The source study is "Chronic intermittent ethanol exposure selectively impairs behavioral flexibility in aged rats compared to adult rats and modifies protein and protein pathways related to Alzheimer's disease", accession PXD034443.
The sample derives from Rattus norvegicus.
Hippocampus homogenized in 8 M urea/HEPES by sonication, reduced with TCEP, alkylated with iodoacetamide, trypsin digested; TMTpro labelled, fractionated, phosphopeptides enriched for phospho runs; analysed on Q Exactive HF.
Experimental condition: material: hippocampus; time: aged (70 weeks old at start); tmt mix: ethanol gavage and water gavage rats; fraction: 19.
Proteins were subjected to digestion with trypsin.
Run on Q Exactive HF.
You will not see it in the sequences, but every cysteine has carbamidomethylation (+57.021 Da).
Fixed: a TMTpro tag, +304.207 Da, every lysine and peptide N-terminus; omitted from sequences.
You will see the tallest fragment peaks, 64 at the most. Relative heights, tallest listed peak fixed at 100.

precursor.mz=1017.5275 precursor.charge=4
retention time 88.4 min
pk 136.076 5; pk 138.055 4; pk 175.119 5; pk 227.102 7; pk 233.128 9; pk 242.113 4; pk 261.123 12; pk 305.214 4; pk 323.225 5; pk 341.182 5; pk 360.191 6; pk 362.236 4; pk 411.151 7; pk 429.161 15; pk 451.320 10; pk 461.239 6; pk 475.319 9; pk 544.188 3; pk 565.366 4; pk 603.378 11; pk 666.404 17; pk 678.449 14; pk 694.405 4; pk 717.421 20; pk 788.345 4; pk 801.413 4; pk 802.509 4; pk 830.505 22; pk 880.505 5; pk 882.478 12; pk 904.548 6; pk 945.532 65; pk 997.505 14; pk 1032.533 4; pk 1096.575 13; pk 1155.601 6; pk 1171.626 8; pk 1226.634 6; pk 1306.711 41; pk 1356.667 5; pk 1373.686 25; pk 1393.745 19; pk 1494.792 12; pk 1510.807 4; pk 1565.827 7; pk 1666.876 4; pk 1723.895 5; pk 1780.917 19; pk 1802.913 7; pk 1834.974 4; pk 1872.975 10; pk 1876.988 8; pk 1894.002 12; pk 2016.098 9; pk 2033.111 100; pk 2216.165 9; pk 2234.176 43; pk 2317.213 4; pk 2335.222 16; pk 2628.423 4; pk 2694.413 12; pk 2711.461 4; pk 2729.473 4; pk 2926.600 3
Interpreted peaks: Imm-Y (136.08), y1 (175.12), internal PE (227.10), internal PY-CO (233.13), internal PGS (242.11), internal PY (261.12), tag ion (305.21), internal PGSV (341.18), internal PYV (360.19), b1 (362.24), internal DPES (429.16), internal PYVT (461.24), b2 (475.32), b3 (603.38), y5 (666.40), b4 (717.42), a5 (802.51), b5 (830.51), y7 (882.48), b6 (945.53), y8 (997.51), y9 (1096.58), b8 (1171.63), y11 (1306.71), b10-NH3 (1356.67), b10 (1373.69), y12 (1393.75), y13 (1494.79), y14 (1565.83), y15 (1666.88), y16 (1723.90), y17 (1780.92), y18-NH3 (1876.99), y18 (1894.00), y22-H2O (2216.17), y22 (2234.18), y23-H2O (2317.21), y23 (2335.22), y26 (2694.41)
Best match: GIQNIDPESDPYVTPGSVLGGTATSPIVDTDHQLLR
Posterior probability: 99%
Alternative assignments: none in contention
Mods: only the fixed ones
Monoisotopic mass: 4066.0820 Da
Error: -0.3 ppm
Cleavages seen: 23 of 35
Observed mass: 4066.081 Da
Order not shown by the fragments: P7-E8, S9-D10, P11-V13, P15-V18, P26-I27, T30-D31, H32-L35